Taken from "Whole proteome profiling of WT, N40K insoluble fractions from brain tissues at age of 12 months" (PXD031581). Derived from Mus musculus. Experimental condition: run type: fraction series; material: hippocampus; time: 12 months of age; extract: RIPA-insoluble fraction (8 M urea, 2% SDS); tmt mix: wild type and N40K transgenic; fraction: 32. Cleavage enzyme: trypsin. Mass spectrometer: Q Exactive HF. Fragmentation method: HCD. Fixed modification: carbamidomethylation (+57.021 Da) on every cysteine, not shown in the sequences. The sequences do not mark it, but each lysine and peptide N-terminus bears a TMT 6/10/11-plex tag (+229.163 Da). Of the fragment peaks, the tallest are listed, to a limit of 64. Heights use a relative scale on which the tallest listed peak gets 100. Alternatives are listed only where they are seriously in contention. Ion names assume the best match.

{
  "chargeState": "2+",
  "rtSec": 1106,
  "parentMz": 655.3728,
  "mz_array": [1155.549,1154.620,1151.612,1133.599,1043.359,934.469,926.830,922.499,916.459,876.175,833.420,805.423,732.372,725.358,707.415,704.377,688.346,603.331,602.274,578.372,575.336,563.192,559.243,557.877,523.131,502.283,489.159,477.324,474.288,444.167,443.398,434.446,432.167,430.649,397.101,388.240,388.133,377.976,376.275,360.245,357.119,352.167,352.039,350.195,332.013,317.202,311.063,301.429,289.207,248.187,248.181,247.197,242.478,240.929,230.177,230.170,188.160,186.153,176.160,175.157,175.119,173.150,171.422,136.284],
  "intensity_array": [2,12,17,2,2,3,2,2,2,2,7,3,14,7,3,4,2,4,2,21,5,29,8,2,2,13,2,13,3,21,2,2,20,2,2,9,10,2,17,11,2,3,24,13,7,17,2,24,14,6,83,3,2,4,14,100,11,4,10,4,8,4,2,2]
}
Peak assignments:
376.275,y1 +K
477.324,y2 +T
578.372,y3 +T
707.415,y4 +E
922.499,y6 +NT
317.202,b1 +S
388.240,b2 +A
502.283,b3 +N
603.331,b4 +T
732.372,b5 +E
833.420,b6 +T
934.469,b7 +T
916.459,b7-H2O
289.207,a1
360.245,a2
474.288,a3
575.336,a4
704.377,a5
805.423,a6
230.170,whole tag
Candidate sequences: {"SANTETTK": "high, 99%"}
Molecular formula: C49[13C]8H98N12[15N]2O20 | Precursor mass error: +1.5 ppm | Source protein: Non-selective voltage-gated ion channel VDAC1 (Vdac1, Q60932) | Location: 59-66 | Precursor neutral mass: 1308.731 Da